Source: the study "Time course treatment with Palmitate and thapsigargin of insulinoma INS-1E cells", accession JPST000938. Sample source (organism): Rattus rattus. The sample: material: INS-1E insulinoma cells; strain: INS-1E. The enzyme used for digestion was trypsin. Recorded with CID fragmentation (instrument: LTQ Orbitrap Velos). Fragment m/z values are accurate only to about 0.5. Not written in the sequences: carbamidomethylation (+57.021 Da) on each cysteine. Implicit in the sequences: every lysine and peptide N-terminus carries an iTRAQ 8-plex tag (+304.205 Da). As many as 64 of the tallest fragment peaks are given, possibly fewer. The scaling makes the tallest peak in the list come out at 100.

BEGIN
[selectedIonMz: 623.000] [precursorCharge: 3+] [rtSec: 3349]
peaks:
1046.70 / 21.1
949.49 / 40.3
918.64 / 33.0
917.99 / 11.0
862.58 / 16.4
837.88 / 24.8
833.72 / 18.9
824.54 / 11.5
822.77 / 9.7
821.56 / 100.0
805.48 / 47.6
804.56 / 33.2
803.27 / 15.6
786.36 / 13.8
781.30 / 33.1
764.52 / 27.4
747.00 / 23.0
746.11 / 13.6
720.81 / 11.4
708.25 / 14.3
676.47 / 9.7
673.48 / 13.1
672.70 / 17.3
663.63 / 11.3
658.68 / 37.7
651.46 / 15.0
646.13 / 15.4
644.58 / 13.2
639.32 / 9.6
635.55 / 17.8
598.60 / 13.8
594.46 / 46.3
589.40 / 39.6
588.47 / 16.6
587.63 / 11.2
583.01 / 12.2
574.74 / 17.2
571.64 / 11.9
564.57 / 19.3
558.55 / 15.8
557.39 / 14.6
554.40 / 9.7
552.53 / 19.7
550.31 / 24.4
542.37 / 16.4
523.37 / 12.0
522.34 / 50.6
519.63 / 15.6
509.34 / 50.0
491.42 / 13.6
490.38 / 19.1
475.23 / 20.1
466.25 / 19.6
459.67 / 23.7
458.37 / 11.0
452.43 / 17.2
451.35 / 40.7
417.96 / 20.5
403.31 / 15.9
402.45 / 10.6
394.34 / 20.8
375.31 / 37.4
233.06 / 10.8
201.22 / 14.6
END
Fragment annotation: {"y3+": 375.31, "y4+": 522.34, "y5+": 635.55, "y6+": 764.52, "y7+": 821.56, "y8+": 949.49, "y8++": 475.23, "b2+": 490.38, "b3+": 589.40, "b4+": 676.47, "b5+": 805.48, "b6+": 918.64, "b7+": 1046.70, "b8++": 552.53, "b11++": 747.00, "y4+ isotope": 523.37}
Best candidate: NAVSELQGELM(ox)SIR
How sure: 0.99
Other contenders: none close
Mods: oxidation on M11 | Molecular formula: C71[13C]7H135N22[15N]O27S | Calculated mass: 1865.9824 Da | Matched intensity: 37% | Bonds covered: 10 of 13 | Observed mass: 1865.978 Da | Residues whose order the peaks leave open: N1-A2, S12-R14